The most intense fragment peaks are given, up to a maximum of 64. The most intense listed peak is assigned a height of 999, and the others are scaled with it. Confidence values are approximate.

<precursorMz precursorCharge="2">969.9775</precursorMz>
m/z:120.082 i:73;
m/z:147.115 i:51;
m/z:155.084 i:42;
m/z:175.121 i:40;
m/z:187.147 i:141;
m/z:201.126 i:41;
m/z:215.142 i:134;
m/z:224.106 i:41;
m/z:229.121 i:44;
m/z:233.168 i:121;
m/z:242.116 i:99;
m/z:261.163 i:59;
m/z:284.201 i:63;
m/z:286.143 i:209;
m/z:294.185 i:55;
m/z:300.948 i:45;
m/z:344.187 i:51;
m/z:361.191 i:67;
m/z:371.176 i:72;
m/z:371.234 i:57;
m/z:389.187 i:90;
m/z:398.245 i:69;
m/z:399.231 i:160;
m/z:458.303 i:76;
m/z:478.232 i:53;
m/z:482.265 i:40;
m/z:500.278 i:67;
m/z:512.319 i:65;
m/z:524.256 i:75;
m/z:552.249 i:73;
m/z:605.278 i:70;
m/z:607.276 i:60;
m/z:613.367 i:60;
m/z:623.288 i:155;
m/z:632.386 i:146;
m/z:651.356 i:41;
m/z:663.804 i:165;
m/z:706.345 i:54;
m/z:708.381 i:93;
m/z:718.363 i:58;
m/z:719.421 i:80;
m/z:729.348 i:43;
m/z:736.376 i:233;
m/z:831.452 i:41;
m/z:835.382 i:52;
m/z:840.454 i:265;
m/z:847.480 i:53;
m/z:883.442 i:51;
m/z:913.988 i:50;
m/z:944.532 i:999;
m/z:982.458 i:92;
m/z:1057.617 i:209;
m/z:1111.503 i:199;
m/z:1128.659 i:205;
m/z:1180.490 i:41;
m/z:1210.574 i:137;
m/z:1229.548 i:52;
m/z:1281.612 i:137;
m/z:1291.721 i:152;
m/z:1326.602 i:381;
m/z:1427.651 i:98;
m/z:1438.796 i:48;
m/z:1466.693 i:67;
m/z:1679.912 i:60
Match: DIGLLTPPDFSFSDTADK
ID confidence: probable
Competing matches: none
Calculated mass: 1937.9258 Da; Precursor mass error: +7.5 ppm; Backbone bonds with an ion: 7 of 17; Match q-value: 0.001
Fragment ions: {"120.082": "Imm-F", "147.115": "y1", "201.126": "a2", "229.121": "b2", "286.143": "b3", "371.234": "a4", "399.231": "b4", "512.319": "b5", "613.367": "b6", "663.804": "y12^2", "1229.548": "y11", "1326.602": "y12", "1427.651": "y13"}
Probably co-isolated: TLEEGQAVEFEVETSDR/2 at m/z 969.95, with y1 175.121, b2 215.142, b3 344.187, y4 478.232, y5 607.276, y6 706.345, b7 729.348, y8 982.458, y9 1111.503, y10 1210.574, y11 1281.612, y13 1466.693

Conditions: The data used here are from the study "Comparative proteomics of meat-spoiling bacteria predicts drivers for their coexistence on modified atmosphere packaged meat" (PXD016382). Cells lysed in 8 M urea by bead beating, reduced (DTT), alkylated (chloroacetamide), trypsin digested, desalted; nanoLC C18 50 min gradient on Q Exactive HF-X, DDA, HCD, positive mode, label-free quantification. Sample details: material: bacterial cells; medium: meat simulation medium; time: exponential growth phase. Cleaved with trypsin. Spectra were recorded on Q Exactive HF-X using HCD fragmentation.